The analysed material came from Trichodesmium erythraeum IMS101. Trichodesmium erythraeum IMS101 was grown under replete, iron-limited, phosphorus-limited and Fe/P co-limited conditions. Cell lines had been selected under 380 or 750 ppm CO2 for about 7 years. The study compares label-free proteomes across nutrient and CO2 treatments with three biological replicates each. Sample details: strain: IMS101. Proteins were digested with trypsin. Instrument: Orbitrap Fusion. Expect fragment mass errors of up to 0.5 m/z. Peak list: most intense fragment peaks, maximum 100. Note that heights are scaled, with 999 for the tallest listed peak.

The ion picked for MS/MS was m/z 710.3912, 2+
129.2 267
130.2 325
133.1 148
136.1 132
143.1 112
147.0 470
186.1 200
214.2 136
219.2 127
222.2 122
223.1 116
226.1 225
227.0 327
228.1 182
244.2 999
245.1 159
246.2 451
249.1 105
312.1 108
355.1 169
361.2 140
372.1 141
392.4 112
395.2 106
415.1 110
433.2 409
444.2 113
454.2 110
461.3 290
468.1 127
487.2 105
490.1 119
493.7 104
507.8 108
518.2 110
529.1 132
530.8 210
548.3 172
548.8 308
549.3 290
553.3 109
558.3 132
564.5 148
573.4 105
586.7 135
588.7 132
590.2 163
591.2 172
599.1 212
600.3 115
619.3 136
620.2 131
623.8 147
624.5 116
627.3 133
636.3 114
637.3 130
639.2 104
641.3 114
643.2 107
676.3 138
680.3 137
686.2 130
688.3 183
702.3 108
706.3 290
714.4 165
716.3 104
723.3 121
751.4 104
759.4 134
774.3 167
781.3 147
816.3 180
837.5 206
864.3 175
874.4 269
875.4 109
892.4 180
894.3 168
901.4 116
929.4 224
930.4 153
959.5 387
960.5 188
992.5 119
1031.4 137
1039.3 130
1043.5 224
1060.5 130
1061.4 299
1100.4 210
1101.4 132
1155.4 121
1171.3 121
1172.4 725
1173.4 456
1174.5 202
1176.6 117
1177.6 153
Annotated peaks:
  244.2 y2
  147.0 y1
  433.2 a4
  959.5 y9
  548.8 y10(2+)
  461.3 b4
  706.3 b7
  874.4 b8-H2O
  226.1 y2-H2O
  960.5 y9 iso1
  688.3 b7-H2O
  892.4 b8
  714.4 y6
  372.1 y3
  1031.4 b10-NH3
  619.3 b6
  1176.6 b11
  444.2 b4-NH3
  518.2 b5
Candidates:
1. [-17.0265]-QVIHGTSWVGKPK, 99%
Formula: C66H102N18O17; Mass error: +0.6 ppm; Share of listed intensity explained: 28%; Protein's organism: Trichodesmium erythraeum; Stretches of unproven order: Q1-I3, V9-G10